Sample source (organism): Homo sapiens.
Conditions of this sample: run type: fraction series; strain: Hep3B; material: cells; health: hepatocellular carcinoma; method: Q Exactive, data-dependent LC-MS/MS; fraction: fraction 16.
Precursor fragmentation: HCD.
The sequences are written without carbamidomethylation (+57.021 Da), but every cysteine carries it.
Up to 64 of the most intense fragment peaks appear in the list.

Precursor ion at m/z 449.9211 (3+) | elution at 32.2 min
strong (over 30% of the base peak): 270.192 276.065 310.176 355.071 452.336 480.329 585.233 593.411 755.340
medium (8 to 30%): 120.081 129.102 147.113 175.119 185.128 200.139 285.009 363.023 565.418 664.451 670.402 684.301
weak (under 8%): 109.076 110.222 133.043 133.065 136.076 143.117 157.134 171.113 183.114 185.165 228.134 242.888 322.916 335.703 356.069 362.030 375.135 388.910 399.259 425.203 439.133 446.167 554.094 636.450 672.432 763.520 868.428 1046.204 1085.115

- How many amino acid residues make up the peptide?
  Residues: 11.

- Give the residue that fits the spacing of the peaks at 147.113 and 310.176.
  The gap is 163.063, which matches tyrosine (Y), residue mass 163.063.

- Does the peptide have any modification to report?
  No.

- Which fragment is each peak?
  147.113 (y_1 +K) | 310.176 (y_2 +Y) | 425.203 (y_3 +D) | 585.233 (y_4 +C) | 684.301 (y_5 +V) | 755.340 (y_6 +A) | 868.428 (y_7 +L) | 270.192 (b_2 +RL) | 480.329 (b_4 +PL) | 593.411 (b_5 +L) | 664.451 (b_6 +A) | 763.520 (b_7 +V) | 129.102 (y_1-H2O) | 175.119 (b_3-H2O^2+) | 452.336 (a_4) | 565.418 (a_5) | 636.450 (a_6) | 143.117 (internal-AV-CO) | 157.134 (internal-LA-CO) | 171.113 (internal-AV) | 185.128 (internal-LA) | 276.065 (internal-CD) | 375.135 (internal-VCD) | 446.167 (internal-AVCD) | 133.043 (C(cam) immonium) | 136.076 (Y immonium)

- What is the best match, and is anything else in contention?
  RLPLLAVCDYK
Chance of being right: 99%

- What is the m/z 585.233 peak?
  m/z 585.233 corresponds to y_4, i.e. the last 4 residues (CDYK), charge 1+.

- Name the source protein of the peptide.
  Plectin (PLEC, Q15149), residues 943 to 953.

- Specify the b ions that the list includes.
  b2, b4, b5, b6 and b7.

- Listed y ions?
  y1, y2, y3, y4, y5, y6 and y7.